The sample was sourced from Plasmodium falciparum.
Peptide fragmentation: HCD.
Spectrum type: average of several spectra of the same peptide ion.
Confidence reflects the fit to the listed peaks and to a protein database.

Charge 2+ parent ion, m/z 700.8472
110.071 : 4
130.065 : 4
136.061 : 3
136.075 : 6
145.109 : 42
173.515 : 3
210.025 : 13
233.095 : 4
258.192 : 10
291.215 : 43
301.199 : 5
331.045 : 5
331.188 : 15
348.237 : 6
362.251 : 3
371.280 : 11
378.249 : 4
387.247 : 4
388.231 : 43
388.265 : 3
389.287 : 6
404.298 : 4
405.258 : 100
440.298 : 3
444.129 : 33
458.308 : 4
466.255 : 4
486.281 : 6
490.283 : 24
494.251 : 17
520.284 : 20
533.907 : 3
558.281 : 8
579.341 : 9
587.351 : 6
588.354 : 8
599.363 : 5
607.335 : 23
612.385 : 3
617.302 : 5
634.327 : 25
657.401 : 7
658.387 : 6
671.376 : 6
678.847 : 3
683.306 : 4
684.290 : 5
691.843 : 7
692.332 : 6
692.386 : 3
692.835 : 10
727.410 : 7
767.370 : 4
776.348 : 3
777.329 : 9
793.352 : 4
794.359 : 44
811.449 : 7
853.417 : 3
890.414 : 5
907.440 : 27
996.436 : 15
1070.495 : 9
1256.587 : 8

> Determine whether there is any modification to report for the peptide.
The answer is yes: an iTRAQ 4-plex tag on the N-terminus, carbamidomethylation on C4 and an iTRAQ 4-plex tag on K8.

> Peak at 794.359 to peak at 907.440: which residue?
Difference 113.081, in line with leucine or isoleucine (L/I) (residue mass 113.084).

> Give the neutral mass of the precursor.
In daltons, 1399.680, from (m/z − 1.00728) × 2.

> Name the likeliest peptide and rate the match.
[+144.1021]-WYIC[+57.0215]NDNK[+144.1021] (prob. 0.99)

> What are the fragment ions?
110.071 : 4 n/a
130.065 : 4 n/a
136.061 : 3 n/a
136.075 : 6 imm. Y
145.109 : 42 cleaved tag
173.515 : 3 n/a
210.025 : 13 n/a
233.095 : 4 n/a
258.192 : 10 n/a
291.215 : 43 y1
301.199 : 5 n/a
331.045 : 5 n/a
331.188 : 15 b1
348.237 : 6 n/a
362.251 : 3 n/a
371.280 : 11 n/a
378.249 : 4 n/a
387.247 : 4 y2-H2O
388.231 : 43 y2-NH3
388.265 : 3 n/a
389.287 : 6 n/a
404.298 : 4 n/a
405.258 : 100 y2
440.298 : 3 n/a
444.129 : 33 n/a
458.308 : 4 n/a
466.255 : 4 a2
486.281 : 6 n/a
490.283 : 24 n/a
494.251 : 17 b2
520.284 : 20 y3
533.907 : 3 n/a
558.281 : 8 n/a
579.341 : 9 a3
587.351 : 6 n/a
588.354 : 8 n/a
599.363 : 5 n/a
607.335 : 23 b3
612.385 : 3 n/a
617.302 : 5 y4-NH3
634.327 : 25 y4
657.401 : 7 n/a
658.387 : 6 n/a
671.376 : 6 n/a
678.847 : 3 n/a
683.306 : 4 n/a
684.290 : 5 n/a
691.843 : 7 p-H2O 2+
692.332 : 6 p-NH3 2+
692.386 : 3 n/a
692.835 : 10 p-NH3 2+ iso1
727.410 : 7 n/a
767.370 : 4 b4
776.348 : 3 y5-H2O
777.329 : 9 y5-NH3
793.352 : 4 n/a
794.359 : 44 y5
811.449 : 7 n/a
853.417 : 3 n/a
890.414 : 5 y6-NH3
907.440 : 27 y6
996.436 : 15 b6
1070.495 : 9 y7
1256.587 : 8 n/a

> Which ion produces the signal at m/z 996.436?
m/z: 996.436 | Ion: b6 | Description: the first 6 residues (WYICND), charge 1+

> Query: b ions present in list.
b1, b2, b3, b4 and b6.

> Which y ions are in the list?
y1, y2, y3, y4, y5, y6 and y7.